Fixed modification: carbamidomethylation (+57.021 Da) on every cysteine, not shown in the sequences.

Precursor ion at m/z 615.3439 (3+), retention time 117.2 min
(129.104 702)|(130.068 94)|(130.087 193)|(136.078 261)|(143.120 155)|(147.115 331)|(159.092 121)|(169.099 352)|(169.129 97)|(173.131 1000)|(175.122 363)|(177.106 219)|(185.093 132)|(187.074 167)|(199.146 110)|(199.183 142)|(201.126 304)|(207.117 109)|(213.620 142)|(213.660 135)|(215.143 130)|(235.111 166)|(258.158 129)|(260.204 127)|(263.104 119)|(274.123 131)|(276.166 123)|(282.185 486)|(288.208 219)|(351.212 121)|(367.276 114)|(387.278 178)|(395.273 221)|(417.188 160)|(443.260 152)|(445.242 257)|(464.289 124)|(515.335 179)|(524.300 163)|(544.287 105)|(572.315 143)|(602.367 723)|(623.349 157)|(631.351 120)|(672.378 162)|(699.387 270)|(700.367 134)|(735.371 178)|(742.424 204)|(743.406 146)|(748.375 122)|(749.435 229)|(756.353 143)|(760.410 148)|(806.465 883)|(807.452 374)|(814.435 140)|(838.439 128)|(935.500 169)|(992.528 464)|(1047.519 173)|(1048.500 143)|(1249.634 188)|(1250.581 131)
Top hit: SLPALIEQGEGFSQVLR
ID confidence: 99%
Alternatives: none in contention
Chemical formula: C82H134N22O26; Calculated mass: 1842.9840 Da; Intensity explained: 41%; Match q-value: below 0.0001; Protein's organism: Homo sapiens; Neutral mass: 1843.010 Da; Residues the ladder does not order: S1-L2, P3-I6, E7-Q8
Fragment assignments: a2 = 173.13; y7 = 806.47; y5 = 602.37; int(LPA) = 282.19; y9 = 992.53; y1 = 175.12; b2 = 201.13; y6 = 749.44; int(LPAL) = 395.27; y2 = 288.21; y11 = 1249.63; y4 = 515.34; y3 = 387.28; y8 = 935.50; b5-18 = 464.29; b4-18 = 351.21

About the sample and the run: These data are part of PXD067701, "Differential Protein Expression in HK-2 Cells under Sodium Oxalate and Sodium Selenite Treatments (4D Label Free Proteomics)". The material is from Homo sapiens. Sample conditions: strain: HK-2; material: cells. Digestion enzyme: trypsin. Instrument: Q Exactive; fragmentation: HCD.